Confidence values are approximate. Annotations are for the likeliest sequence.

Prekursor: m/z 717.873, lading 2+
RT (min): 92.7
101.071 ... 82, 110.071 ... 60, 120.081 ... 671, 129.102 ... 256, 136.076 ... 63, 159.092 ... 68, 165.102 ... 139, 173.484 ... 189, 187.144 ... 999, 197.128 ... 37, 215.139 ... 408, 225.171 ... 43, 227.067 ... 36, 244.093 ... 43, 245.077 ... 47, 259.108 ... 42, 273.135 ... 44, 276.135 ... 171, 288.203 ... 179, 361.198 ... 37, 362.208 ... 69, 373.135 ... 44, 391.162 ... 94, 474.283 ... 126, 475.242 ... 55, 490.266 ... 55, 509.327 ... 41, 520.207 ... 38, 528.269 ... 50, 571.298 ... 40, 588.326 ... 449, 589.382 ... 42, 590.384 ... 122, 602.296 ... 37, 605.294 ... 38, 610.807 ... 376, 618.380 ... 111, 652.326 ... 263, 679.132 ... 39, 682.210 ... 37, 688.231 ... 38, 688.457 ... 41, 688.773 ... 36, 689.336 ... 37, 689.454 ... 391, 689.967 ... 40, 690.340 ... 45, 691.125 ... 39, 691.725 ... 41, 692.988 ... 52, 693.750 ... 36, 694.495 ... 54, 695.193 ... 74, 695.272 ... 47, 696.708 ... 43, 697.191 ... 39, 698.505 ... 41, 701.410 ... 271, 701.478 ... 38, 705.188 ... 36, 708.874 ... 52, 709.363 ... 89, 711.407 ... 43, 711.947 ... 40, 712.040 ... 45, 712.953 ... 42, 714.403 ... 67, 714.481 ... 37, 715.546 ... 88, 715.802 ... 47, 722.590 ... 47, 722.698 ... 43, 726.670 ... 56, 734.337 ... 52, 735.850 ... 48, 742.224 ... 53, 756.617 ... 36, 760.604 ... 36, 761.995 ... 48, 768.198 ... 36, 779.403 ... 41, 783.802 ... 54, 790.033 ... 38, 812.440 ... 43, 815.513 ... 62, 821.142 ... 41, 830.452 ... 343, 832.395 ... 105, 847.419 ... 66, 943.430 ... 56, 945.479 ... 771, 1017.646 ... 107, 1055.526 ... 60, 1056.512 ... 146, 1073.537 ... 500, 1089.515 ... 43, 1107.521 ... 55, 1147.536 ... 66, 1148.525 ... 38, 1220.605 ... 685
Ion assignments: 187.144 a2, 945.479 y7, 1220.605 y9, 120.081 immonium F, 1073.537 y8, 588.326 y4, 215.139 b2, 610.807 y9(2+), 830.452 y6, 701.410 y5, 652.326 b10(2+), 288.203 y2, 276.135 internal-FQ, 1056.512 y8-17, 474.283 y3, 391.162 internal-FQD, 709.363 prec-17(2+), 101.071 immonium Q, 362.208 b3, 159.092 immonium W, 1147.536 b9, 847.419 b7, 1055.526 y8-18, 490.266 b4, 734.337 b6, 708.874 prec-18(2+), 528.269 y8-18(2+), 245.077 internal-DE, 373.135 internal-QDE, 812.440 y6-18, 244.093 internal-QD, 571.298 y4-17, 520.207 internal-FQDE, 605.294 b5, 602.296 y9-17(2+), 197.128 b2-18, 227.067 internal-DE-18
Proposed peptide: TLFQDEINWRL
Conf.: 99%
Modified residues: none | Formula: C66H99N17O19 | Monoisotopic mass: 1433.7303 Da | Bonds covered: 9 of 10 | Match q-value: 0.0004 | From protein: Ubiquitin carboxyl-terminal hydrolase 11 (USP11, P51784) | Organism: Homo sapiens | Measured neutral mass: 1433.731 Da

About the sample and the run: Sample origin: Homo sapiens. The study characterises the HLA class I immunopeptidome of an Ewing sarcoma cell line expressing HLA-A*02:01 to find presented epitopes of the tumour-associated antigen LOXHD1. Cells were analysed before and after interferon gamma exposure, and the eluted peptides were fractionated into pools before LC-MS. Experimental condition: run type: fraction series; strain: SK-N-MC expressing HLA-A*02:01; material: cells; health: Ewing sarcoma; treatment: interferon gamma; dose: 100 IU/mL; time: 24 h; extract: HLA class I peptides (bb7.2 immunoprecipitation); fraction: 8. Protease digestion: not performed. Acquired on Orbitrap Fusion with HCD.